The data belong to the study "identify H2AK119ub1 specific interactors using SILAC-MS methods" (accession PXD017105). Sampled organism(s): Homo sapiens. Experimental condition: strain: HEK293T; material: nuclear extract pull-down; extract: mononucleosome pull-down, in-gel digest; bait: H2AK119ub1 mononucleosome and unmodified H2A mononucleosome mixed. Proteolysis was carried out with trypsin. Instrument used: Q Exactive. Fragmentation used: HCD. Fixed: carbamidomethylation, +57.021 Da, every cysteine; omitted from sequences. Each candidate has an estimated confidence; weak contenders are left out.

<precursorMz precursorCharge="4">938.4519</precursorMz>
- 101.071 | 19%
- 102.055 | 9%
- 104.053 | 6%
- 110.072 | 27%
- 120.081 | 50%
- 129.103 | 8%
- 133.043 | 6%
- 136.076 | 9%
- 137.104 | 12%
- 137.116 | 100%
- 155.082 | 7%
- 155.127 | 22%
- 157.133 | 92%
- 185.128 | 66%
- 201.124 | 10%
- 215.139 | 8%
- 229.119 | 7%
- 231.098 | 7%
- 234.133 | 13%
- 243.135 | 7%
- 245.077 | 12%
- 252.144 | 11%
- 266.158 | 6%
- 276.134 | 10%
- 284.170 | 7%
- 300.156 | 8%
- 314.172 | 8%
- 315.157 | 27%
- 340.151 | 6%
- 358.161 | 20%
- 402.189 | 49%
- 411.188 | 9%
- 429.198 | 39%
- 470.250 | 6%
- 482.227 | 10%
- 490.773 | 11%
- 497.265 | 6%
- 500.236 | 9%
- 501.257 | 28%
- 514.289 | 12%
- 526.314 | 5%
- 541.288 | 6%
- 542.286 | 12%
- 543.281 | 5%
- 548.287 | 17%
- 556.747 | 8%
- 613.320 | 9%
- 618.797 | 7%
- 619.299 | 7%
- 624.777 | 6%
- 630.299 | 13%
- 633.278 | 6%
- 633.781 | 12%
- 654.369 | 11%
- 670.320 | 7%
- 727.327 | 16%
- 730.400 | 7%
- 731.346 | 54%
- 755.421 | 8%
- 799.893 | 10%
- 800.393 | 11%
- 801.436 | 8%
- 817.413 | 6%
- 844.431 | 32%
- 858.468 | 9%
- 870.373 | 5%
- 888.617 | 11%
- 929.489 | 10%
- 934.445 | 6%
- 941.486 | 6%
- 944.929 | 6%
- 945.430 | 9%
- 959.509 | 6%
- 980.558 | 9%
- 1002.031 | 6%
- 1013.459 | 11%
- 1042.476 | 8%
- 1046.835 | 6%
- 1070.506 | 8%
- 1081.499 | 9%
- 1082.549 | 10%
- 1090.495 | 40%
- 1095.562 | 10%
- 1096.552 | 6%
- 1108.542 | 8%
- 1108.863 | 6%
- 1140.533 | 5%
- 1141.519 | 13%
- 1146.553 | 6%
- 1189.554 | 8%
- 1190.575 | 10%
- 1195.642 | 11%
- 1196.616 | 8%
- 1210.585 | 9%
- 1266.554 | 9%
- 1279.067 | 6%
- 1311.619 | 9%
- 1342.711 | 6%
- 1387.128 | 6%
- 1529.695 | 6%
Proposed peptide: ALEDLAGFK[Label:13C(6)15N(2)]ELFQTPGHTEESMTDDK[Label:13C(6)15N(2)]ITEVSCK[Label:13C(6)15N(2)] (very high, 99%)
Molecular formula: C142[13C]18H252N34[15N]6O58S2
Explained intensity: 76%
Bonds covered: 24 of 32
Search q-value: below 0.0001
Protein: Proliferation marker protein Ki-67 (MKI67, P46013)
Protein positions: 1950-1982
Taxon: Homo sapiens
Residues the ladder does not order: A1-L2, G7-F8, K9-E10, Q13-T14, P15-G16, T18-E20, S21-M22
Ion assignments: 155.127 is y1 | 315.157 is y2 | 402.189 is y3 | 501.257 is y4 | 630.299 is y5 | 731.346 is y6 | 844.431 is y7 | 980.558 is y8 | 490.773 is y8++ | 1095.562 is y9 | 548.287 is y9++ | 1210.585 is y10 | 1311.619 is y11 | 1529.695 is y13 | 944.929 is y16++ | 1013.459 is y17++ | 1090.495 is y19++ | 727.327 is y19+++ | 1046.835 is y27+++ | 1070.506 is y28+++ | 1146.553 is y30+++ | 1189.554 is y31+++ | 185.128 is b2 | 314.172 is b3 | 429.198 is b4 | 542.286 is b5 | 613.320 is b6 | 817.413 is b8 | 1082.549 is b10 | 1195.642 is b11 | 1342.711 is b12 | 137.116 is y1-H2O | 1081.499 is y19-H2O++ | 411.188 is b4-H2O | 157.133 is a2 | 514.289 is a5 | 155.082 is int PG | 201.124 is int DL-CO | 215.139 is int IT | 229.119 is int DL | 231.098 is int TE | 243.135 is int LE | 245.077 is int ED | 252.144 is int DK[Label:13C(6)15N(2)] | 266.158 is int K[Label:13C(6)15N(2)]E | 276.134 is int FQ | 300.156 is int DLA | 340.151 is int LED-H2O | 358.161 is int LED | 470.250 is int GFK[Label:13C(6)15N(2)]E | 526.314 is int FK[Label:13C(6)15N(2)]EL | 101.071 is immonium Q | 102.055 is immonium E | 104.053 is immonium M | 110.072 is immonium H | 120.081 is immonium F | 133.043 is immonium C(cam) | 945.430 is y16++ isotope